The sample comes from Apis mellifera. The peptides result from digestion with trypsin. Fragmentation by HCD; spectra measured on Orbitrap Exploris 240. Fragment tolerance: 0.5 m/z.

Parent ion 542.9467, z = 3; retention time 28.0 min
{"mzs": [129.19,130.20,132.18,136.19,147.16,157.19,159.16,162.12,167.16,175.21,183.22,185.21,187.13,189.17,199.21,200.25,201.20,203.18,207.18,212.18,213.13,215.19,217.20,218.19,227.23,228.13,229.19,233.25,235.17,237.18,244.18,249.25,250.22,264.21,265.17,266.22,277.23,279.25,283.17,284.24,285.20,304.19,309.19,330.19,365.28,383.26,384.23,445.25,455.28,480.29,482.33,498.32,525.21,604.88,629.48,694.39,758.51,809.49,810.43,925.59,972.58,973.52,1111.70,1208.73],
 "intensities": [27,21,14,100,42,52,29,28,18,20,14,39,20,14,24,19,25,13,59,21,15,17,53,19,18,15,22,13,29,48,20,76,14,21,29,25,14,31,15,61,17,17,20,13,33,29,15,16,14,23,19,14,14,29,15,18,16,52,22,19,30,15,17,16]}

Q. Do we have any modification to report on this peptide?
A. No, none to report.

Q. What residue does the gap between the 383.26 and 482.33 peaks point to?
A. Delta = 99.07; match: valine (V) (residue mass 99.07).

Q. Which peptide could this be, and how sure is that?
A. FSSPPPNAAEFVVHK (99%)

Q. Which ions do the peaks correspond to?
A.
284.24 y(2)
207.18 a(2)
217.20 b(2)-H2O
147.16 y(1)
365.28 y(3)-H2O
383.26 y(3)
604.88 y(11)++
235.17 b(2)
129.19 y(1)-H2O
482.33 y(4)
304.19 b(3)-H2O
1111.70 y(10)
1208.73 y(11)
758.51 y(6)
629.48 y(5)
498.32 b(5)-H2O

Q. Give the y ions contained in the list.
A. y1, y2, y3, y4, y5, y6, y10 and y11.

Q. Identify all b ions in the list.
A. b2.